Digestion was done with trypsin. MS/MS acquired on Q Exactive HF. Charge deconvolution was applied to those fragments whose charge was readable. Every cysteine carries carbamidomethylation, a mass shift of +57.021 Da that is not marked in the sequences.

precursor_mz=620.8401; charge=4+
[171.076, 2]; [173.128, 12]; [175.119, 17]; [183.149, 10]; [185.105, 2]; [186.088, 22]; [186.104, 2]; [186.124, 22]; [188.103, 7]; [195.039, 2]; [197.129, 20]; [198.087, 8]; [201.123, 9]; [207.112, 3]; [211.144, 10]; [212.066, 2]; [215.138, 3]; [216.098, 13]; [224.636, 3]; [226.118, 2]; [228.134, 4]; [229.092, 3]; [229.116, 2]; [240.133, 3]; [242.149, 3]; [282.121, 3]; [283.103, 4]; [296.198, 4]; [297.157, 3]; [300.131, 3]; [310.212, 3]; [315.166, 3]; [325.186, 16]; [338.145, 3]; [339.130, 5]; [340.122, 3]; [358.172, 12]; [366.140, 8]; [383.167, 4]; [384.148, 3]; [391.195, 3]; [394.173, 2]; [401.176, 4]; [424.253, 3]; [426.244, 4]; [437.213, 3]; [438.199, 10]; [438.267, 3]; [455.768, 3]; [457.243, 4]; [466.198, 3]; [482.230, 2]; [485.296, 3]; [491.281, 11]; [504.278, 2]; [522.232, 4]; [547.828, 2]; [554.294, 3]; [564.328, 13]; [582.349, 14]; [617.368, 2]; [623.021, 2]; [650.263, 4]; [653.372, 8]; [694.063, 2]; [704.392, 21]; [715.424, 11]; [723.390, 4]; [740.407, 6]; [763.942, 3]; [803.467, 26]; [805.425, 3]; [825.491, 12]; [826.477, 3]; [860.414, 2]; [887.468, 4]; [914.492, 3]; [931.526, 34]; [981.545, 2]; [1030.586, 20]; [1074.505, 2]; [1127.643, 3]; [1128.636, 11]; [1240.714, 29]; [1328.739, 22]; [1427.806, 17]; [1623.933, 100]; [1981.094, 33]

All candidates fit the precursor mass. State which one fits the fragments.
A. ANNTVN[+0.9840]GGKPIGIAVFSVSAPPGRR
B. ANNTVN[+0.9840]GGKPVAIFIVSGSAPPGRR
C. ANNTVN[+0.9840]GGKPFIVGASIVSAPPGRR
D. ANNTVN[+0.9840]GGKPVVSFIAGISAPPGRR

It's D: ANNTVN[+0.9840]GGKPVVSFIAGISAPPGRR. b and y ions matched to peaks: 14 for A, 14 for B, 13 for C and 19 for D.

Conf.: high
Identified fragments: 1623.933 -> y16; 1981.094 -> y20; 803.467 -> y16-H2O++; 186.088 -> b2; 186.124 -> internal GK; 1328.739 -> y13; 197.129 -> internal PV; 1427.806 -> y14; 175.119 -> y1; 582.349 -> y5; 216.098 -> internal NT; 173.128 -> internal TV-CO; 358.172 -> internal N[+0.9840]GGK; 491.281 -> y10++; 201.123 -> internal TV; 198.087 -> internal NT-H2O; 653.372 -> y6; 188.103 -> internal NT-CO; 740.407 -> y7; 283.103 -> b3-NH3; 296.198 -> internal PVV; 383.167 -> b4-H2O; 401.176 -> b4; 723.390 -> y7-NH3; 300.131 -> b3; 485.296 -> y4; 242.149 -> internal IAG; 229.092 -> internal NN; 455.768 -> y9++; 763.942 -> y15++; 384.148 -> b4-NH3; 297.157 -> internal NTV-H2O; 914.492 -> b19++; 282.121 -> b3-H2O; 805.425 -> b17-H2O++; 315.166 -> internal NTV; 694.063 -> y21+++; 981.545 -> y10; 547.828 -> y11++; 482.230 -> b5-H2O